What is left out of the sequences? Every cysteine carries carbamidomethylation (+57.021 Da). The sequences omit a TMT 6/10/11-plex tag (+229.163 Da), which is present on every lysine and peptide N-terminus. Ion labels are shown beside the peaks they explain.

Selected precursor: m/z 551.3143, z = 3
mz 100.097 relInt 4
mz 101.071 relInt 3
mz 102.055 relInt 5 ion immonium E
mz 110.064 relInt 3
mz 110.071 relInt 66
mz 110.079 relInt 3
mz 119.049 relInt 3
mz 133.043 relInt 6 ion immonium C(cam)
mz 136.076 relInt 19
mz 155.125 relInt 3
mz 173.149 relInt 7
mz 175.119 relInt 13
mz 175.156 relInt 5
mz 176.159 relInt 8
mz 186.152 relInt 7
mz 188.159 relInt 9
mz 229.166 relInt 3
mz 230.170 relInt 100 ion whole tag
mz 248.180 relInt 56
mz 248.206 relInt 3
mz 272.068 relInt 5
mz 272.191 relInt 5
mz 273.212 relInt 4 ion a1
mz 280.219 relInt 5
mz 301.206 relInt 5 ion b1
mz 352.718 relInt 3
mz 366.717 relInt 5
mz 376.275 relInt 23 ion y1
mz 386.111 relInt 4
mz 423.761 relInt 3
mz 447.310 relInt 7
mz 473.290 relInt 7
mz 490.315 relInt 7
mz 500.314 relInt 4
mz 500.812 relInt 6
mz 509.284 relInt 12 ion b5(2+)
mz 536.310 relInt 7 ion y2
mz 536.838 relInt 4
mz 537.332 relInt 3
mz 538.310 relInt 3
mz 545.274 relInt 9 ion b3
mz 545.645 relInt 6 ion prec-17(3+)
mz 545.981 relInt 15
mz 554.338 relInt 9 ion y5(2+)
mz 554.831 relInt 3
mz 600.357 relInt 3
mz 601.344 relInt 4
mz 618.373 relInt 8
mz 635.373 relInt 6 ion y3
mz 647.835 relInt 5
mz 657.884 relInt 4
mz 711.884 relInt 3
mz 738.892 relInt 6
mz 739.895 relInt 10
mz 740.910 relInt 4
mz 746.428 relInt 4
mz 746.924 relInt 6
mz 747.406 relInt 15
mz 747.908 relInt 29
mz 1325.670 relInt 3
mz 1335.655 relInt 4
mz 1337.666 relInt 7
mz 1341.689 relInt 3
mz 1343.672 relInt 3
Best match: AEDKDVCK
Probability correct: 70%

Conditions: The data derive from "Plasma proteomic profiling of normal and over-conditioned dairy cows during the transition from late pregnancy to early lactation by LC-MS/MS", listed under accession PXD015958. Taxonomy: Bos taurus. The study asks how the plasma proteome of dairy cows changes during the transition from late pregnancy to early lactation, and whether it differs between over-conditioned (high body condition score) and normal cows. Plasma from 5 cows per group at days -49, +7 and +21 relative to calving was measured by TMT 10plex quantitative proteomics, with a pooled internal standard in each plex. Experimental condition: strain: Holstein; material: blood plasma. Cleavage enzyme: trypsin. For these measurements the instrument was Q Exactive Plus.